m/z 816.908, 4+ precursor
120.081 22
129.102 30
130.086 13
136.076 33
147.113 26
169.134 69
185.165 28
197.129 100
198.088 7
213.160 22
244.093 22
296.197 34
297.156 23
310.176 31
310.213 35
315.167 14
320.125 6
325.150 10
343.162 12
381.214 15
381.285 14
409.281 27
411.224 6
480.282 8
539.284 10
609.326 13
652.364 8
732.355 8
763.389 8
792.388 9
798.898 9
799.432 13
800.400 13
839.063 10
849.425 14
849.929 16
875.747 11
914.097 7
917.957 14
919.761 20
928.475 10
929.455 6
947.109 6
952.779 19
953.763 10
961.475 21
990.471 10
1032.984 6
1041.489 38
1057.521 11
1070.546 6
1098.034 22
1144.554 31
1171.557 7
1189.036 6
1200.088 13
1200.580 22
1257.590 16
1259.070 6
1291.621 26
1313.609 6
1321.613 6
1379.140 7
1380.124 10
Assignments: 147.113 y1, 310.176 y2, 381.214 y3, 480.282 y4, 609.326 y5, 763.389 y13++, 798.898 y14++, 849.425 y15++, 917.957 y16++, 961.475 y17++, 1041.489 y18++, 1098.034 y19++, 732.355 y19+++, 1171.557 y20++, 1200.088 y21++, 1257.590 y22++, 1321.613 y23++, 1379.140 y24++, 919.761 y24+++, 952.779 y25+++, 990.471 y26+++, 197.129 b2, 296.197 b3, 409.281 b4, 1070.546 b10, 129.102 y1-H2O, 130.086 y1-NH3, 1032.984 y18-NH3++, 169.134 a2, 381.285 a4, 185.165 int VI-CO, 213.160 int VI, 244.093 int N[Deamidated]Q, 297.156 int QSV-H2O, 310.213 int PVI, 315.167 int QSV, 320.125 int DGF, 343.162 int VN[Deamidated]Q, 652.364 int PVIVN[Deamidated]Q, 120.081 imm. F, 136.076 imm. Y, 849.929 y15++ iso1, 1200.580 y21++ iso1
Interpretation: VPVIVN[Deamidated]QDGFIC[Carbamidomethyl]SHTAQSVRPFSDEVAYK
Confidence: strong
Not ruled out: VPVIVNQDGFIC[Carbamidomethyl]SHTAQSVRPFSDEVAYK as its M+1 isotope (very weak)
PTMs: deamidation on N6 and carbamidomethylation on C12; Backbone bonds with an ion: 20 of 28; From protein: Pyruvate flavodoxin oxidoreductase subunit alpha (porA, A0AAI8MHN1); Taxon: Helicobacter cinaedi; Order not fixed by the main ion series: V1-P2, Q17-D24

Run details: The sample material stems from Helicobacter cinaedi CCUG 18818 = ATCC BAA-847. Sample conditions: strain: ATCC BAA-847. enzyme=trypsin. Data were collected on Q Exactive HF.